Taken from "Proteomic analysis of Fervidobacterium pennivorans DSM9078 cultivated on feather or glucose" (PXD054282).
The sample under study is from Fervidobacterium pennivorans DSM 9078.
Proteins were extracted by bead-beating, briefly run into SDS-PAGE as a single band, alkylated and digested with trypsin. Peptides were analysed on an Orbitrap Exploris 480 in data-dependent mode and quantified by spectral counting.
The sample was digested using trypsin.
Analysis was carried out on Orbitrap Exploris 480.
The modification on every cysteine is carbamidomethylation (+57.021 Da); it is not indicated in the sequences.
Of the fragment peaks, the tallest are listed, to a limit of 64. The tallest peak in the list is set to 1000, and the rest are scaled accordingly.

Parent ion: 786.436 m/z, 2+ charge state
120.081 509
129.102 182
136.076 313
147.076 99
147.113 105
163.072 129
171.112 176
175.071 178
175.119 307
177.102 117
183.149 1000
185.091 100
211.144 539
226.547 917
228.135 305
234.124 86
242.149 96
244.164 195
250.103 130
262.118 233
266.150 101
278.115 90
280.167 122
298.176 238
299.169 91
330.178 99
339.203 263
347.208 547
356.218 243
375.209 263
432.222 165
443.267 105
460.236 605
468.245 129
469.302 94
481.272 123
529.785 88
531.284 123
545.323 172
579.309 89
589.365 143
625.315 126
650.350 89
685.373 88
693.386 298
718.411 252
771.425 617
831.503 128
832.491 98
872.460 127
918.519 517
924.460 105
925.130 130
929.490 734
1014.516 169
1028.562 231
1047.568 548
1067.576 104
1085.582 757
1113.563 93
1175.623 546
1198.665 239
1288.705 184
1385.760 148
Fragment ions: 175.119 y1 +R | 589.365 y5 | 718.411 y6 +E | 831.503 y7 +I | 918.519 y8 +S | 1047.568 y9 +E | 1175.623 y10 +Q | 1288.705 y11 +L | 1385.760 y12 +P | 693.386 y12++ | 579.309 y10-H2O++ | 266.150 b3-H2O | 280.167 int. SPL-H2O | 298.176 int. SPL | 339.203 int. PLQ | 468.245 int. PLQE
Peptide: VSPLQESIETISLR
Confidence in the match: very high, 99%
Alternative assignments: nothing close
Explained intensity: 25%
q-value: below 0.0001
Protein: Uncharacterized protein (Ferpe_1377, H9UD60)
Species: Fervidobacterium pennivorans
Measured neutral mass: 1570.857 Da
Residues the ladder does not order: V1-S2, T10-L13